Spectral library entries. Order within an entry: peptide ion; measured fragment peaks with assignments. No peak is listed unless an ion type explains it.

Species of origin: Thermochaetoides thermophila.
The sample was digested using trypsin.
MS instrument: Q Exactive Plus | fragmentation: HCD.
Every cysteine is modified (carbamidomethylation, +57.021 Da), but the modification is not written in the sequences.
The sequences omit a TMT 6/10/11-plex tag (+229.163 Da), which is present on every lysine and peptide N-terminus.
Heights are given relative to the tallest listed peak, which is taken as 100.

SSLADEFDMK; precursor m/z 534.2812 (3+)
102.055 = 9 = imm E
104.053 = 6 = imm M
120.081 = 85 = imm F
187.071 = 5 = int. AD
217.081 = 4 = int. DE-CO
230.170 = 15 = tag ion
235.107 = 5 = int. FD-CO
245.076 = 13 = int. DE
254.161 = 2 = y2++
263.102 = 9 = int. FD
316.113 = 2 = int. ADE
317.201 = 3 = b1
376.275 = 69 = y1
404.233 = 14 = b2
489.324 = 7 = a3
499.307 = 3 = b3-H2O
507.315 = 78 = y2
517.317 = 42 = b3
560.360 = 4 = a4
588.355 = 43 = b4
604.331 = 8 = y3-H2O
622.342 = 84 = y3
685.369 = 2 = b5-H2O
703.381 = 100 = b5
751.402 = 3 = y4-H2O
769.410 = 20 = y4
804.429 = 16 = a6
814.415 = 3 = b6-H2O
832.424 = 81 = b6
880.444 = 2 = y5-H2O
898.452 = 2 = y5
979.492 = 2 = b7
1094.519 = 12 = b8
Posterior probability: 99%

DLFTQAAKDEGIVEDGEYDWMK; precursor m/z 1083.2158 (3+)
230.169 = 68 = tag ion
345.196 = 45 = b1
376.274 = 46 = y1
430.285 = 12 = a2
458.279 = 24 = b2
507.315 = 27 = y2
577.354 = 7 = a3
605.348 = 33 = b3
667.397 = 19 = b8++
693.394 = 100 = y3
706.396 = 19 = b4
724.909 = 73 = b9++
789.430 = 41 = b10++
808.423 = 23 = y4
817.942 = 60 = b11++
834.453 = 25 = b5
874.483 = 61 = b12++
905.492 = 24 = b6
924.018 = 44 = b13++
971.482 = 21 = y5
976.531 = 16 = b7
988.536 = 29 = b14++
1046.052 = 93 = b15++
1074.564 = 12 = b16++
1077.213 = 33 = parent-H2O+++
1136.564 = 11 = y15++
1139.086 = 22 = b17++
1139.580 = 35 = b17++ 13C
1157.546 = 68 = y7
1172.080 = 13 = y16++
1207.594 = 11 = y17++
1220.621 = 8 = b18++
1269.122 = 7 = b19-H2O++
1272.569 = 23 = y8
1278.129 = 55 = b19++
1322.145 = 15 = y19++
1371.169 = 7 = b20++
1395.683 = 14 = y20++
1401.616 = 22 = y9
1436.692 = 7 = b21++
1452.236 = 14 = y21++
1500.683 = 19 = y10
Posterior probability: 99%

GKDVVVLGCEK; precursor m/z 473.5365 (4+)
133.043 = 9 = imm C(cam)
218.059 = 3 = int. GC
230.170 = 17 = tag ion
244.156 = 2 = y2-H2O++
324.171 = 3 = y3-H2O++
333.177 = 3 = y3++
376.275 = 43 = y1
380.241 = 33 = b3++
429.775 = 39 = b4++
479.309 = 100 = b5++
487.306 = 8 = y2-H2O
505.317 = 38 = y2
528.843 = 83 = b6++
585.385 = 13 = b7++
613.896 = 13 = b8++
665.348 = 14 = y3
722.370 = 31 = y4
835.454 = 5 = y5
957.612 = 4 = b5
Posterior probability: 99%